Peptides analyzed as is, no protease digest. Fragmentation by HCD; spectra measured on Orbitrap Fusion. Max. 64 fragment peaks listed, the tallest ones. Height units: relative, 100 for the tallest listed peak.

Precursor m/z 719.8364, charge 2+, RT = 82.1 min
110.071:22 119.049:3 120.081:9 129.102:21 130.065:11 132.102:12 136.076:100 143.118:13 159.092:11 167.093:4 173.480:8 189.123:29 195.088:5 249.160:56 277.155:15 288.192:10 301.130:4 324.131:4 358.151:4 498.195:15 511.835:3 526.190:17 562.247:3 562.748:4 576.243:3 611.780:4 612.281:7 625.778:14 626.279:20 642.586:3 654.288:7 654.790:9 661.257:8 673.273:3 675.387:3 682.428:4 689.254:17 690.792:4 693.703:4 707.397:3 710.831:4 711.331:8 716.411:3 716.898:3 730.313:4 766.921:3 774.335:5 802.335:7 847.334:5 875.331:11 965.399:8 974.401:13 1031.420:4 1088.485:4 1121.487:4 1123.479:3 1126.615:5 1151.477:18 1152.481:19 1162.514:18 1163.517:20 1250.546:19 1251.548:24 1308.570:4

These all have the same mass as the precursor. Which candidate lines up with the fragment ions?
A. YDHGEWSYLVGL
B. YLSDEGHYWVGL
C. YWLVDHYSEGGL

Choice B (YLSDEGHYWVGL). Matched b and y fragment ions: 9 for A, 12 for B and 5 for C.

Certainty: 99%
Fragment ions:
132.102	y1 +L
189.123	y2 +G
288.192	y3 +V
1162.514	y10
277.155	b2 +YL
802.335	b7
965.399	b8 +Y
1151.477	b9 +W
576.243	b9^2
1250.546	b10 +V
625.778	b10^2
654.288	b11^2 +G
249.160	a2
1123.479	a9
710.831	parent-H2O^2
167.093	int GH-CO
195.088	int GH
301.130	int HY
324.131	int EGH
358.151	int GHY
110.071	imm H
136.076	imm Y
159.092	imm W
626.279	b10^2 iso1
654.790	b11^2 iso1
1152.481	b9 iso1
1163.517	y10 iso1
1251.548	b10 iso1